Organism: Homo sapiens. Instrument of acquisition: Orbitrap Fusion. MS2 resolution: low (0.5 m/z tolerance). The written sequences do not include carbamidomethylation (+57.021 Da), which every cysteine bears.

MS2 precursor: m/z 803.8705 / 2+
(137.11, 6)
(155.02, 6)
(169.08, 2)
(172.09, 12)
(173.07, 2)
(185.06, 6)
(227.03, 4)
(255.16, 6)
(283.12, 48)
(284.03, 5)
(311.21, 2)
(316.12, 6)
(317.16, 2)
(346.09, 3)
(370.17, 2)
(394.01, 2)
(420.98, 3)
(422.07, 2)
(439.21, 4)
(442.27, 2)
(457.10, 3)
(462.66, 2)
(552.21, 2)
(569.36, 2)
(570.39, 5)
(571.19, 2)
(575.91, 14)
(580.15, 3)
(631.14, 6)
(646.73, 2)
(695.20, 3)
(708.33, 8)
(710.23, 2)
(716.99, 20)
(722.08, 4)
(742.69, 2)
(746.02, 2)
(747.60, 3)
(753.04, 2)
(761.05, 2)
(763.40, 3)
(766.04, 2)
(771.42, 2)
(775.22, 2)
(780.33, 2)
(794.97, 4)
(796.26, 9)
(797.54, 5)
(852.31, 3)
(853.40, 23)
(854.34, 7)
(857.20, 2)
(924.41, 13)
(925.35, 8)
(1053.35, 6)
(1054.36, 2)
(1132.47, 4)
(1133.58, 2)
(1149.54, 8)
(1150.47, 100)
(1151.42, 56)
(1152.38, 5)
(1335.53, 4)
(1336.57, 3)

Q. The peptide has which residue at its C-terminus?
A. Arginine (R).

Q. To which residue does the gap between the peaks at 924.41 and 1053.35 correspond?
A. Gap of 128.94 observed, consistent with residue mass 129.04 for glutamate (E).

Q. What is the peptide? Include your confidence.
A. SSPGQPEAGPEGAQER(+10.01)
P(correct): 99%

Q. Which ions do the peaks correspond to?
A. 185.06 [y1] | 311.21 [b4-H2O] | 439.21 [b5-H2O] | 442.27 [y3] | 457.10 [b5] | 552.21 [y5-H2O] | 570.39 [y5] | 575.91 [y11 2+] | 708.33 [y14-H2O 2+ or y14-NH3 2+] | 716.99 [y14 2+] | 794.97 [precursor-H2O 2+] | 796.26 [y7] | 853.40 [y8] | 854.34 [y8 13C] | 924.41 [y9] | 925.35 [y9 13C] | 1053.35 [y10] | 1054.36 [y10 13C] | 1132.47 [y11-H2O] | 1150.47 [y11] | 1151.42 [y11 13C] | 1335.53 [y13] | 1336.57 [y13 13C]